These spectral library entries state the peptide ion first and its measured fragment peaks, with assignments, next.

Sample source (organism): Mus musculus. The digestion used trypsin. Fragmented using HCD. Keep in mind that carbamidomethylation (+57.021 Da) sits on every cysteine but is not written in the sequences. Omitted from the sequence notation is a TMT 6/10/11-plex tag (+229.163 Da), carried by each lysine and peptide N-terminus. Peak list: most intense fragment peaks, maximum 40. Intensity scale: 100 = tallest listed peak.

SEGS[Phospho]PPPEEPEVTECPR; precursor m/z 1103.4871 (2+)
173.150 / 6
175.120 / 6 y1
227.103 / 10 int(PE)
230.171 / 30 whole tag
255.146 / 10 y2-NH3
272.173 / 10 y2
289.207 / 7 a1
317.203 / 18 b1
418.250 / 11 a2
432.204 / 15 y3
446.246 / 24 b2
453.198 / 6 int(PPEE)
503.268 / 16 b3
544.294 / 5
550.252 / 6 int(PPPEE)
572.289 / 100 b4-H3PO4
590.300 / 25
641.347 / 9
662.295 / 7 y5
669.343 / 27 b5-H3PO4
720.829 / 7
761.362 / 9 y6
987.459 / 29 y8
1045.993 / 7
1054.998 / 78
1064.002 / 26
1116.504 / 9 y9
1121.532 / 5 b9-H3PO4
1122.529 / 6 b9-H3PO4 13C
1342.596 / 8 y11
1343.601 / 16
1439.649 / 9 y12
1440.654 / 28
1519.677 / 5 y13-NH3
1536.703 / 20 y13
1537.706 / 73
1663.736 / 6
1950.855 / 6
1951.860 / 10
1953.847 / 6
Reliability: 99%